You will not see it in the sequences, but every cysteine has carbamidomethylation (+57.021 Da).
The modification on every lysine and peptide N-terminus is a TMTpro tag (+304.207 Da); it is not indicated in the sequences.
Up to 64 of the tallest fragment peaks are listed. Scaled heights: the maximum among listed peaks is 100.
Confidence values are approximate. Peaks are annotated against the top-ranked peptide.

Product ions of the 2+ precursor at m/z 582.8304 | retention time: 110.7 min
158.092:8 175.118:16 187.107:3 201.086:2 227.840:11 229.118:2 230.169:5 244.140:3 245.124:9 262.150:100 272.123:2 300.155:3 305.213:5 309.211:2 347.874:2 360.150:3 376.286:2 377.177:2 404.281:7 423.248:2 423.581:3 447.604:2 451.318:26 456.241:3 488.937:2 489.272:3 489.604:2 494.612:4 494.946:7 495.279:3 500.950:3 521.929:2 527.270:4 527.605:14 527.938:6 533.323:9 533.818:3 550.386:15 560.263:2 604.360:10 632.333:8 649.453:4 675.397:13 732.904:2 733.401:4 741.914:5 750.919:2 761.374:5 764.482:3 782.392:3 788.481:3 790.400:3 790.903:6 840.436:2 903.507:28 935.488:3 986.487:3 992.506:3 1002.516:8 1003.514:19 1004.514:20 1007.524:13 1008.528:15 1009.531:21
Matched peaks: 158.092 y1-NH3, 175.118 y1, 201.086 internal EA, 229.118 internal LD, 244.140 y2-H2O, 245.124 y2-NH3, 262.150 y2, 272.123 internal EAA, 300.155 internal ALD, 305.213 whole tag, 360.150 y3-NH3, 376.286 a1, 377.177 y3, 404.281 b1, 533.323 b2, 604.360 b3, 632.333 y6, 675.397 b4, 761.374 y7, 788.481 b5, 903.507 b6
First choice: VEAALDSR
ID confidence: confident
Molecular formula: C43[13C]7H86N12[15N]2O17
Calculated mass: 1163.6471 Da
Error: -0.7 ppm
Matched intensity: 47%
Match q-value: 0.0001

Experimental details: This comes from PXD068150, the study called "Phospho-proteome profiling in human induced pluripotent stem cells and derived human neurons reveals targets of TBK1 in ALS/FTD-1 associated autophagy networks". Biological source: Homo sapiens. Proteins were proteolysed with trypsin. Dissociation method: HCD.